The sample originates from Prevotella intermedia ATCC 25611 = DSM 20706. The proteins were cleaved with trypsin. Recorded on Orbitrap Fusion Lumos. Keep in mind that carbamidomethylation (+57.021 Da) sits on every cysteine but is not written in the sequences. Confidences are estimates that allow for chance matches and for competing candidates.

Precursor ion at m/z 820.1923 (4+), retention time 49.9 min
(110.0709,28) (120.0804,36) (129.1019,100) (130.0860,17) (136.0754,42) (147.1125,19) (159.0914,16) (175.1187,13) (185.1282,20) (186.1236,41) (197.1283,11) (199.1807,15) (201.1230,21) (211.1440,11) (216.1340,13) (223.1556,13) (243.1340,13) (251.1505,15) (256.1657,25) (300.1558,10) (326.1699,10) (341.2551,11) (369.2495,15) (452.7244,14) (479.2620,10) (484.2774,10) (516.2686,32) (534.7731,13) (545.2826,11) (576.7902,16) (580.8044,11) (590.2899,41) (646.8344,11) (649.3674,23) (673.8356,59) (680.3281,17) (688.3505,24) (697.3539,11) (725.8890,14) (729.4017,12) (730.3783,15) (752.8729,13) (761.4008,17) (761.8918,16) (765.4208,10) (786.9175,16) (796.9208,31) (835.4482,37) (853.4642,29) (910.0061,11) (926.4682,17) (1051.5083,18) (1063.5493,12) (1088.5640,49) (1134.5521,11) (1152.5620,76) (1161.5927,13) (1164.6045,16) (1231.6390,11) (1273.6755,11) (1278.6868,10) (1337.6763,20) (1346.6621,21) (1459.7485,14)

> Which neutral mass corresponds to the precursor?
Multiplying (m/z − 1.00728) by 4 gives a neutral mass of 3276.740 Da.

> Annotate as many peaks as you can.
y1 at 147.1125 | y6 at 680.3281 | y8 at 926.4682 | y10 at 1152.5620 | y10++ at 576.7902 | y12 at 1337.6763 | y13++ at 725.8890 | y14++ at 761.4008 | y15++ at 796.9208 | y16++ at 853.4642 | y17++ at 910.0061 | b2 at 216.1340 | b9++ at 545.2826 | b10++ at 580.8044 | b11 at 1231.6390 | b12 at 1346.6621 | b12++ at 673.8356 | b13 at 1459.7485 | b13++ at 730.3783 | b14++ at 786.9175 | y1-H2O at 129.1019 | y1-NH3 at 130.0860 | y10-CH4SO at 1088.5640 | y10-H2O at 1134.5521 | y12-CH4SO at 1273.6755 | y14-CH4SO++ at 729.4017 | b3-NH3 at 300.1558 | int(LAA) at 256.1657 | int(IIAA) at 369.2495 | F immonium at 120.0804

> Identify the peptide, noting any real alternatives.
SKTLKEECLAADIIIAAIGKPEFVTADM(+15.99)VK 0.99
Another precursor seems to contribute: HLGAHPFSGFQLTEVWGLNFAK, 3+, precursor 819.42. Ions: b2 at 251.1505 | y4 at 479.2620 | b5 at 516.2686 | y6 at 649.3674 | y7 at 835.4482 | b10 at 1051.5083 | y10 at 1164.6045